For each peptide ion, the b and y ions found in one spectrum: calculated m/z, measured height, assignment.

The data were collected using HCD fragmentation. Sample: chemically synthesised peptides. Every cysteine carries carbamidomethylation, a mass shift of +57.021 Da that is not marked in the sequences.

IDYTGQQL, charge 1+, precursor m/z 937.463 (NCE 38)
132.1019|0.18 = y1,
229.1183|1.00 = b2,
260.1605|0.30 = y2,
388.2191|0.01 = y3,
392.1816|0.32 = b3,
493.2293|0.17 = b4,
550.2507|0.06 = b5,
678.3093|0.02 = b6

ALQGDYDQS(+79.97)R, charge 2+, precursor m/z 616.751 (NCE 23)
175.1190|0.03 = y1,
185.1284|0.27 = b2,
313.1870|0.31 = b3,
342.1173|0.04 = y2,
370.2085|0.06 = b4,
470.1759|0.05 = y3,
485.2354|0.07 = b5,
524.6902|1.00 = y8²⁺,
581.2322|0.14 = y9²⁺,
585.2028|0.14 = y4,
648.2988|0.04 = b6,
748.2662|0.17 = y5,
763.3257|0.02 = b7,
863.2931|0.12 = y6,
920.3146|0.96 = y7,
1048.3732|0.10 = y8

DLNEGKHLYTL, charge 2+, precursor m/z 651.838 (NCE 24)
132.1019|0.05 = y1,
229.1183|0.27 = b2,
233.1496|0.61 = y2,
343.1612|0.16 = b3,
396.2129|0.17 = y3,
397.6932|0.07 = b7²⁺,
454.2352|0.27 = b8²⁺,
472.2038|0.09 = b4,
535.7669|0.65 = b9²⁺,
537.7825|0.53 = y9²⁺,
586.2908|1.00 = b10²⁺,
594.3246|0.37 = y10²⁺,
646.3559|0.10 = y5,
794.3792|0.08 = b7,
831.4723|0.28 = y7,
907.4632|0.42 = b8,
960.5149|0.12 = y8,
1070.5265|0.35 = b9,
1074.5579|0.22 = y9

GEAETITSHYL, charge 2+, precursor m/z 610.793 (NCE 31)
132.1019|0.08 = y1,
187.0713|1.00 = b2,
258.1085|0.49 = b3,
295.1652|0.14 = y2,
387.1510|0.15 = b4,
417.7214|0.03 = y7²⁺,
432.2242|0.29 = y3,
488.1987|0.09 = b5,
519.2562|0.25 = y4,
620.3038|0.68 = y5,
733.3879|0.35 = y6,
834.4356|0.62 = y7,
926.4214|0.02 = b9,
963.4782|0.22 = y8,
1034.5153|0.29 = y9

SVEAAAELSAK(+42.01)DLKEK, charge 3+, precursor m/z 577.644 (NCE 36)
147.1128|0.19 = y1,
187.1077|0.70 = b2,
276.1554|0.15 = y2,
316.1503|0.15 = b3,
387.1874|0.06 = b4,
404.2504|0.24 = y3,
437.2556|0.03 = y7²⁺,
480.7717|0.16 = y8²⁺,
517.3344|0.27 = y4,
537.3137|0.19 = y9²⁺,
601.8350|0.08 = y10²⁺,
632.3614|0.26 = y5,
637.3535|0.14 = y11²⁺,
672.8721|0.13 = y12²⁺,
708.3907|0.11 = y13²⁺,
772.9119|0.08 = y14²⁺,
802.4669|0.33 = y6,
873.5040|0.37 = y7,
960.5360|1.00 = y8,
1073.6201|0.54 = y9,
1202.6627|0.28 = y10,
1273.6998|0.16 = y11,
1344.7369|0.03 = y12